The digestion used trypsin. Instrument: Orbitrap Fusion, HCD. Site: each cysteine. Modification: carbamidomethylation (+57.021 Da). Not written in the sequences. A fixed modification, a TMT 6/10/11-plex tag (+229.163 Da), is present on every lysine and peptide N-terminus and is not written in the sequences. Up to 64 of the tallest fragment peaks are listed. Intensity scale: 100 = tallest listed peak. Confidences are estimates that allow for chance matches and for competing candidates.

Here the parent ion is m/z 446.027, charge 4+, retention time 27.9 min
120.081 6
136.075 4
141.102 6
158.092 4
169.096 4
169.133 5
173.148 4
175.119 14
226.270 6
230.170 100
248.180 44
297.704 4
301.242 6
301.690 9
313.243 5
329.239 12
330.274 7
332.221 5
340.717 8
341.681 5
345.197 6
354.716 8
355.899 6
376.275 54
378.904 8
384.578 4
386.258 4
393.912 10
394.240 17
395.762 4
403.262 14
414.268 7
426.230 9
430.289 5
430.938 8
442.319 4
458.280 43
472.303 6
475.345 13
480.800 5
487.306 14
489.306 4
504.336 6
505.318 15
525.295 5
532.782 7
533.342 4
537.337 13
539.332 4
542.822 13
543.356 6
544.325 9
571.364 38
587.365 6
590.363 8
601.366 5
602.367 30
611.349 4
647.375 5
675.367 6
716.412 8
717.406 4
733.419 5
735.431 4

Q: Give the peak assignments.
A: 230.170: intact tag, 376.275: y1, 458.280: b2, 571.364: b3, 602.367: y3, 505.318: y2, 487.306: y2-H2O, 537.337: y5²⁺, 329.239: b1, 393.912: b6³⁺, 301.690: y3²⁺, 354.716: b4²⁺, 716.412: y4, 590.363: b6²⁺, 355.899: b5³⁺, 301.242: a1, 430.289: a2, 533.342: b5²⁺

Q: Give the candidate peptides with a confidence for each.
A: VELHKNPEK
Estimated confidence: near certain, 99%

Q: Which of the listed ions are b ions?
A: b1, b2, b3, b4, b5 and b6.

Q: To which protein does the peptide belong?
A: KIF-binding protein (KIFBP, Q96EK5), residues 22 to 30.

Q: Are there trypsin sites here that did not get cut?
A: 1 found, after K5.